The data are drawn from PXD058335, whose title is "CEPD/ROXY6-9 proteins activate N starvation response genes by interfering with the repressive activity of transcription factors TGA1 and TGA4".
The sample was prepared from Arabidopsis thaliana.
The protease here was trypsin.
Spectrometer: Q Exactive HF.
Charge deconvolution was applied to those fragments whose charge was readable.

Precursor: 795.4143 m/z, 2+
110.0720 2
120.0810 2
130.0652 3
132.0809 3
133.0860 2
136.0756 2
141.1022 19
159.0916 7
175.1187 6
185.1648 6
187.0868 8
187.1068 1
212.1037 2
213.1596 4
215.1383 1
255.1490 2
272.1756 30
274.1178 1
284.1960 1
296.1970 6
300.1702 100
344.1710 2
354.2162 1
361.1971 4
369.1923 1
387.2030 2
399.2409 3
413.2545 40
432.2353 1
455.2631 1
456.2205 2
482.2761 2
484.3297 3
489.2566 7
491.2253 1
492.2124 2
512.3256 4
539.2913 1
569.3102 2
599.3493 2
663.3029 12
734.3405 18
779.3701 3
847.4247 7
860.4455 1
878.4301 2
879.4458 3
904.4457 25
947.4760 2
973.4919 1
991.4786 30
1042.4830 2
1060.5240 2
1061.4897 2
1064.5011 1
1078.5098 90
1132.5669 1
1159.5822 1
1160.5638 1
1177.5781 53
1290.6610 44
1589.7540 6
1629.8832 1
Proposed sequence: LWLVSSGLAC[Propionamide]GAWR [0.90]
Monoisotopic mass: 1588.8184 Da
Share of listed intensity explained: 84%
Bonds covered: 12 of 13
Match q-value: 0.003
Residues the ladder does not order: L1-W2
Peak annotations:
110.0720 2 ?
120.0810 2 ?
130.0652 3 ?
132.0809 3 ?
133.0860 2 ?
136.0756 2 ?
141.1022 19 ?
159.0916 7 imm(W)
175.1187 6 y1
185.1648 6 internal LV-CO
187.0868 8 ?
187.1068 1 internal VS
212.1037 2 ?
213.1596 4 internal LV
215.1383 1 ?
255.1490 2 ?
272.1756 30 a2
274.1178 1 ?
284.1960 1 ?
296.1970 6 ?
300.1702 100 b2
344.1710 2 y2-NH3
354.2162 1 ?
361.1971 4 y2
369.1923 1 ?
387.2030 2 ?
399.2409 3 internal WLV
413.2545 40 b3
432.2353 1 y3
455.2631 1 ?
456.2205 2 ?
482.2761 2 ?
484.3297 3 a4
489.2566 7 y4
491.2253 1 ?
492.2124 2 ?
512.3256 4 b4
539.2913 1 ?
569.3102 2 ?
599.3493 2 b5
663.3029 12 y5
734.3405 18 y6
779.3701 3 ?
847.4247 7 y7
860.4455 1 ?
878.4301 2 ?
879.4458 3 ?
904.4457 25 y8
947.4760 2 ?
973.4919 1 ?
991.4786 30 y9
1042.4830 2 ?
1060.5240 2 ?
1061.4897 2 y10-NH3
1064.5011 1 ?
1078.5098 90 y10
1132.5669 1 ?
1159.5822 1 ?
1160.5638 1 ?
1177.5781 53 y11
1290.6610 44 y12
1589.7540 6 ?
1629.8832 1 ?